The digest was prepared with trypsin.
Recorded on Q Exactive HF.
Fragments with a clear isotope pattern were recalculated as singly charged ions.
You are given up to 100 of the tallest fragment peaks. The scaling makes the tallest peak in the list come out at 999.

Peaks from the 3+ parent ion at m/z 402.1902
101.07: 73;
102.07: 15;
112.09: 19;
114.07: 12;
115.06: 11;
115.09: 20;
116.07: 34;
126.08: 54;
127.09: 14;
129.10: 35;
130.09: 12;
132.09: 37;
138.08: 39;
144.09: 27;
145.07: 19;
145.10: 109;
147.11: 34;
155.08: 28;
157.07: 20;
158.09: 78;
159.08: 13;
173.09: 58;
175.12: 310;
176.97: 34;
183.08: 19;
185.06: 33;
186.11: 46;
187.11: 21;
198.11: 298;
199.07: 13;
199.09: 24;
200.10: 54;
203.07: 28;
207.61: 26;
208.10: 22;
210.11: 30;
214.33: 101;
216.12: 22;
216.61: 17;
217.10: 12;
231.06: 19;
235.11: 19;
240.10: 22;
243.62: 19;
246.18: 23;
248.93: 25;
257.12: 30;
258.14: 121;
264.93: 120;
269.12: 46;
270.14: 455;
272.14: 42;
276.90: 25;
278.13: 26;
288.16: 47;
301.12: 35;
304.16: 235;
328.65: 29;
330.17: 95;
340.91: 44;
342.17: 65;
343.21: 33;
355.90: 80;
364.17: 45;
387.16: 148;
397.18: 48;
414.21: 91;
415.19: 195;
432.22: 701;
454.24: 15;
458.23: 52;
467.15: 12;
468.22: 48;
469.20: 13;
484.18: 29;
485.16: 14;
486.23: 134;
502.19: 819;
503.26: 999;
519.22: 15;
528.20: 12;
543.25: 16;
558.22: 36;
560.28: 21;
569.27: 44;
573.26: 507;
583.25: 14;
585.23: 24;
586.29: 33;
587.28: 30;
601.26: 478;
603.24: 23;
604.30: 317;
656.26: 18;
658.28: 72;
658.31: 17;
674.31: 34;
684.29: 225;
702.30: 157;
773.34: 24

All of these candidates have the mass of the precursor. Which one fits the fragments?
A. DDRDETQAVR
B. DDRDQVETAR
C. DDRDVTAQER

Choice C, DDRDVTAQER.

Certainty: confident, 99%
Matched peaks: [(175.12, "y1 +R"), (304.16, "y2 +E"), (432.22, "y3 +Q"), (216.61, "y3++"), (503.26, "y4 +A"), (604.30, "y5 +T"), (231.06, "b2 +DD"), (387.16, "b3 +R"), (502.19, "b4 +D"), (601.26, "b5 +V"), (702.30, "b6 +T"), (773.34, "b7 +A"), (158.09, "y1-NH3"), (414.21, "y3-H2O"), (415.19, "y3-NH3"), (207.61, "y3-H2O++"), (208.10, "y3-NH3++"), (486.23, "y4-NH3"), (243.62, "y4-NH3++"), (586.29, "y5-H2O"), (587.28, "y5-NH3"), (484.18, "b4-H2O"), (485.16, "b4-NH3"), (583.25, "b5-H2O"), (684.29, "b6-H2O"), (203.07, "a2"), (573.26, "a5"), (674.31, "a6"), (145.10, "internal TA-CO"), (155.08, "internal TA-H2O"), (173.09, "internal TA"), (200.10, "internal AQ"), (272.14, "internal DR"), (101.07, "imm Q"), (112.09, "imm R-NH3")]